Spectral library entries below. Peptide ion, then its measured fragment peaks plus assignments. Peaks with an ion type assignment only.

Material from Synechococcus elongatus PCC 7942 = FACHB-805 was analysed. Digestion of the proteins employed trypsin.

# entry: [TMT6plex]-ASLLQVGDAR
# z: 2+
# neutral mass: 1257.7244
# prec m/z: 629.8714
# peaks
112.087(5) (Imm-R-NH3)
175.119(27) (y1)
230.170(100) (cleaved tag)
246.156(48) (y2)
273.212(8) (a1)
301.207(19) (b1)
388.240(5) (b2)
501.324(11) (b3)
614.407(11) (b4)
742.466(9) (b5)
1013.583(10) (b8)
Match probability: 99%

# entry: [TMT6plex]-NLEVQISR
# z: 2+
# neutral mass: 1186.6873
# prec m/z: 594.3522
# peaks
112.088(9) (Imm-R-NH3)
158.093(15) (y1-NH3)
175.119(55) (y1)
228.134(11) (int(VQ))
230.170(100) (cleaved tag)
245.124(15) (y2-NH3)
316.218(10) (a1)
344.213(30) (b1)
429.302(10) (a2)
457.297(22) (b2)
558.344(10) (a3)
585.346(13) (prec-H2O^2+)
585.839(11) (prec-NH3^2+)
586.340(73) (b3)
602.362(23) (y5)
685.408(41) (b4)
731.405(16) (y6)
813.466(52) (b5)
844.489(15) (y7)
926.549(10) (b6)
Match probability: 99%

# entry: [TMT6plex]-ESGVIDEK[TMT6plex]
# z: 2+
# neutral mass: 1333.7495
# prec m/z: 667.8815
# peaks
230.170(100) (cleaved tag)
331.218(14) (a1)
359.213(21) (b1)
376.276(19) (y1)
446.244(7) (b2)
503.266(12) (b3)
505.319(43) (y2)
574.339(14) (a4)
602.335(25) (b4)
620.345(15) (y3)
715.420(14) (b5)
733.427(13) (y4)
830.446(40) (b6)
976.551(12) (y7)
Match probability: 99%

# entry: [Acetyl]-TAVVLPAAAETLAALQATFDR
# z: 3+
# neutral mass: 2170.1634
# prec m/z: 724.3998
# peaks
120.081(7) (Imm-F)
141.102(17) (int(PA-CO))
143.082(6) (int(AA))
143.118(9) (int(AV-CO))
169.097(34) (int(PA))
171.113(6) (int(AV))
175.119(38) (y1)
197.092(69) (b2-H2O)
211.144(6) (int(LP))
215.103(27) (b2)
240.134(39) (int(PAA))
273.119(6) (y2-NH3)
282.181(4) (int(LPA))
286.176(41) (a3)
290.146(4) (y2)
311.171(20) (int(PAAA))
314.171(100) (b3)
413.240(29) (b4)
437.215(6) (y3)
440.214(13) (int(PAAAE))
538.262(10) (y4)
541.262(7) (int(PAAAET))
609.299(16) (y5)
720.330(5) (y6-NH3)
737.357(17) (y6)
850.442(17) (y7)
921.479(24) (y8)
992.516(33) (y9)
1105.601(14) (y10)
1206.649(17) (y11)
1335.692(11) (y12)
1406.728(11) (y13)
1477.765(9) (y14)
1548.803(5) (y15)
Match probability: 99%